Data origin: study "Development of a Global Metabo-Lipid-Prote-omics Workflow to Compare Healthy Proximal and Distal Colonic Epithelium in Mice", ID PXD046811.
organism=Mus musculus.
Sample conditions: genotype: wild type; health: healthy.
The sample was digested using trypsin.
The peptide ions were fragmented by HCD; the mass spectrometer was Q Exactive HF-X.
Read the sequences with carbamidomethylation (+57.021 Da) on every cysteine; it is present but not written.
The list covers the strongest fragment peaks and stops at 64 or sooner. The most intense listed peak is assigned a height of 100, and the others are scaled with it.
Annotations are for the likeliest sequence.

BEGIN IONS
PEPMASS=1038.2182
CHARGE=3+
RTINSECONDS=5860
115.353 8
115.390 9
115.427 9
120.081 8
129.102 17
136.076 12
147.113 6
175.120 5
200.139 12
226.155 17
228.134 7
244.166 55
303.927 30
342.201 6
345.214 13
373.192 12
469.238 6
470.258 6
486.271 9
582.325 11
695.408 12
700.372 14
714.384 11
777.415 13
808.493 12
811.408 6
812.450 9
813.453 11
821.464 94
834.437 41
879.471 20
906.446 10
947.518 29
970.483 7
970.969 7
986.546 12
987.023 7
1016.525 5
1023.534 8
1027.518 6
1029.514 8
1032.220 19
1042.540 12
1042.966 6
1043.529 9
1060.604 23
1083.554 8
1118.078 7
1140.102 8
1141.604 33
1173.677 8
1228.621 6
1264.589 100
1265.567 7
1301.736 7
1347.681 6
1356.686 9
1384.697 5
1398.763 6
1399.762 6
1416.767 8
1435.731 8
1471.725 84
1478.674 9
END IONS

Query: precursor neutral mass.
3111.633 Da. Working: subtract the proton mass 1.00728 from the m/z, then multiply by 3.

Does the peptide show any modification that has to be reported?
No modification to report.

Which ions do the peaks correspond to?
y1	147.113
y2	244.166
y3	345.214
y7	777.415
y8	834.437
y9	947.518
y10	1060.604
y11	1173.677
y12	1301.736
y13	1416.767
y15++	821.464
b7	879.471
b8	1042.540
b9	1141.604
b10	1228.621
b11	1356.686
b12	1471.725
b15++	906.446
b16++	970.483
b18++	1083.554
b19++	1140.102
b24++	1384.697
y1-H2O	129.102
y2-H2O	226.155
y13-H2O	1398.763
y13-NH3	1399.762
y13-NH3++	700.372
y15-H2O++	812.450
prec-H2O+++	1032.220
int. QDPK	469.238
int. DQLL	470.258
int. PKDQL	582.325
int. PKDQLL	695.408
F immonium	120.081
Y immonium	136.076

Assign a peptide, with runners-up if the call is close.
- AYLRDFIYVSQDPKDQLLLGPTYATPK	very high
Probable co-eluting peptide: IMQLLDVPPGEESGGYMIK, charge 2, m/z 1039.02; its peaks: b3 373.192, b4 486.271, b6 714.384, b7 813.453, y12 1264.589, y14 1478.674